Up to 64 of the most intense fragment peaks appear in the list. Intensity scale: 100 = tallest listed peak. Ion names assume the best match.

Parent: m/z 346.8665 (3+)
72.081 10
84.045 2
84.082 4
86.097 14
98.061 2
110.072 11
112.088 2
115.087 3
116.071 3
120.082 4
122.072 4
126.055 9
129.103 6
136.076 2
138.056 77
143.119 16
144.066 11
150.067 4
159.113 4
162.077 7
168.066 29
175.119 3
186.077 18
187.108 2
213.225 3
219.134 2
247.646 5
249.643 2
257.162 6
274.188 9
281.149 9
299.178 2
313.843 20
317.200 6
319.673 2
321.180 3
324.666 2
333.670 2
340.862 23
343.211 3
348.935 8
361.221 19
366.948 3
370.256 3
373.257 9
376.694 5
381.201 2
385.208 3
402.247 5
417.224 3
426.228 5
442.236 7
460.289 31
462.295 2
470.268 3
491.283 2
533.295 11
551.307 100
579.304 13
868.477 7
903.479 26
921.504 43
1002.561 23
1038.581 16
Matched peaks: 274.188 (y2 +RV) | 373.257 (y3 +V) | 460.289 (y4 +S) | 299.178 (y5 2+ +H) | 868.477 (y7 +RD) | 491.283 (y8 2+ +L) | 579.304 (b5) | 333.670 (b6 2+ +S) | 921.504 (b8 +VR) | 257.162 (y2-NH3) | 426.228 (y7-NH3 2+) | 281.149 (b5-H2O 2+) | 324.666 (b6-H2O 2+) | 143.119 (a2) | 551.307 (a5) | 340.862 (parent-H2O 3+) | 1038.581 (parent) | 343.211 (int(SVR)) | 72.081 (imm V) | 86.097 (imm L/I) | 110.072 (imm H) | 112.088 (imm R-NH3)
Rank 1: GLRDHSVRV
Confidence: confident, 99%
Mods: none | Molecular formula: C43H75N17O13 | Theoretical neutral mass: 1037.5730 Da | Error: +4.5 ppm | Share of listed intensity explained: 48% | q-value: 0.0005 | Protein match: Lipid droplet-regulating VLDL assembly factor AUP1 (AUP1, Q9Y679) | Protein's organism: Homo sapiens

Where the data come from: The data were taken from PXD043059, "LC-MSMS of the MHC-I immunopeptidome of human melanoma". The sample comes from Homo sapiens. Sample details: extract: MHC class I immunoprecipitated peptides. Note that the peptides were measured with no protease digestion. Measured on orbitrap.